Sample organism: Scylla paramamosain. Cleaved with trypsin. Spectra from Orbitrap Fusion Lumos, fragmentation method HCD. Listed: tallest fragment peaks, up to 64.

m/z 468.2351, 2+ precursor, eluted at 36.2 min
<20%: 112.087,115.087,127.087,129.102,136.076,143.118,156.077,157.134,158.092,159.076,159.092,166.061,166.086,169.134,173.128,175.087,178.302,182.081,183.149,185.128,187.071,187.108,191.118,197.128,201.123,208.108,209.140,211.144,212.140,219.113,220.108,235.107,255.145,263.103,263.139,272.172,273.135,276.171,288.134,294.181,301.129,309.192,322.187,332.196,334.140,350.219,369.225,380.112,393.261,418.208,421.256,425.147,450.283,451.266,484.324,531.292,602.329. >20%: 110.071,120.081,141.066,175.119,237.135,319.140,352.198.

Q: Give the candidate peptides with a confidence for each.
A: ADFAIVHY
Probability: 99%
Also possible: none

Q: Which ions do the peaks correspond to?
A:
  182.08 y1 +Y
  319.14 y2 +H
  418.21 y3 +V
  531.29 y4 +I
  602.33 y5 +A
  187.07 b2 +AD
  334.14 b3 +F
  301.13 y2-H2O
  159.08 a2
  157.13 internal AI-CO
  185.13 internal AI
  191.12 internal FA-CO
  209.14 internal VH-CO
  219.11 internal FA
  235.11 internal DF-CO
  237.14 internal VH
  263.10 internal DF
  332.20 internal FAI
  350.22 internal IVH
  421.26 internal AIVH
  110.07 Imm-H
  120.08 Imm-F
  136.08 Imm-Y